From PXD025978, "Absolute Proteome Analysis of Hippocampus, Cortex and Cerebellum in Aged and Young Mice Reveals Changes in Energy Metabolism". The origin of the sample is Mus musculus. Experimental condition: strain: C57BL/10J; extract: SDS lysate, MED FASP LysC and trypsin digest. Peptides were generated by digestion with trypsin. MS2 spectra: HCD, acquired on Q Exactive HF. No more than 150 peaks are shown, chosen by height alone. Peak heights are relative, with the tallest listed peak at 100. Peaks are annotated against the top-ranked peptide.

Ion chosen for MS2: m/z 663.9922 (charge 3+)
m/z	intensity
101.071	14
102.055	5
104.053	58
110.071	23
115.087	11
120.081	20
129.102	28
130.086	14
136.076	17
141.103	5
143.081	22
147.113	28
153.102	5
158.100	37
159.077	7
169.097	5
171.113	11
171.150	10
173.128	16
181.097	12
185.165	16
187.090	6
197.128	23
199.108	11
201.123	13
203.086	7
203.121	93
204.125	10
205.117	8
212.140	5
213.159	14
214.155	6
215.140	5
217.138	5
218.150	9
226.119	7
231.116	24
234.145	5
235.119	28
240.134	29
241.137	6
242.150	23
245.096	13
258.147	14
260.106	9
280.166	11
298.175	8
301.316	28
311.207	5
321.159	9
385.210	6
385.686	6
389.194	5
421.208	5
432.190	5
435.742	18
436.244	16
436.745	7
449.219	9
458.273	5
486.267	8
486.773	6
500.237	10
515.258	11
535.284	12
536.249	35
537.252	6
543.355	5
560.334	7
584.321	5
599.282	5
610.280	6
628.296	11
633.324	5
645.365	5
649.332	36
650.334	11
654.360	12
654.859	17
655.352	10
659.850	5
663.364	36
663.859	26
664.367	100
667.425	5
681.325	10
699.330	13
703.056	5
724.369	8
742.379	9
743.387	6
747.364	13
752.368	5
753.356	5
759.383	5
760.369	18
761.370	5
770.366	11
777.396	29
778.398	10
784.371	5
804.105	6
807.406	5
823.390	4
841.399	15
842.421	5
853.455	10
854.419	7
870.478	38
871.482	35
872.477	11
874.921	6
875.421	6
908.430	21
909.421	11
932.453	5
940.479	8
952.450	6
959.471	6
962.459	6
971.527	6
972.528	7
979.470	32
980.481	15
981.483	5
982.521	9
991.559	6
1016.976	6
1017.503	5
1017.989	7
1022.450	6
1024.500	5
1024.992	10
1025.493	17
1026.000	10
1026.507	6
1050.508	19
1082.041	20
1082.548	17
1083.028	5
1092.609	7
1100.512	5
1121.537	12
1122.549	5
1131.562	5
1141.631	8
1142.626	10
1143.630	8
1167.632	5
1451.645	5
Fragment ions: 147.113 y1+, 218.150 y2+, 321.159 y3+, 449.219 y4+, 536.249 y5+, 649.332 y6+, 777.396 y7+, 908.430 y8+, 979.470 y9+, 1050.508 y10+, 1121.537 y11+, 1451.645 y14+, 874.921 y17++, 143.081 b2+, 242.150 b3+, 940.479 b10+, 129.102 y1-H2O+, 130.086 y1-NH3+, 201.123 y2-NH3+, 432.190 y4-NH3+, 759.383 y7-H2O+, 760.369 y7-NH3+, 115.087 a2+, 214.155 a3+, 280.166 internal VPT-H2O, 298.175 internal VPT, 385.210 internal PTVS, 500.237 internal PTVSD, 628.296 internal PTVSDQ, 101.071 Q immonium, 104.053 M immonium, 537.252 y5+ 13C, 650.334 y6+ 13C, 761.370 y7-NH3+ 13C, 778.398 y7+ 13C, 875.421 y17++ 13C, 980.481 y9+ 13C, 981.483 y9+ 13C2, 1122.549 y11+ 13C
Putative peptide: AAVPTVSDQAAAMQLSQCAK [90%]
Molecular formula: C82H140N24O29S2 | Mass error: -5.6 ppm | From protein: Talin-2 (Tln2, Q71LX4) | Residues whose order the peaks leave open: P4-V6, S7-Q9
Apparently also in the isolation window: MVGTVIMMRMNQDGLTPQQRVDK (4+), giving 231.116 b2+, 645.365 y5+, 870.478 y7+, 971.527 y8+, 1141.631 y10+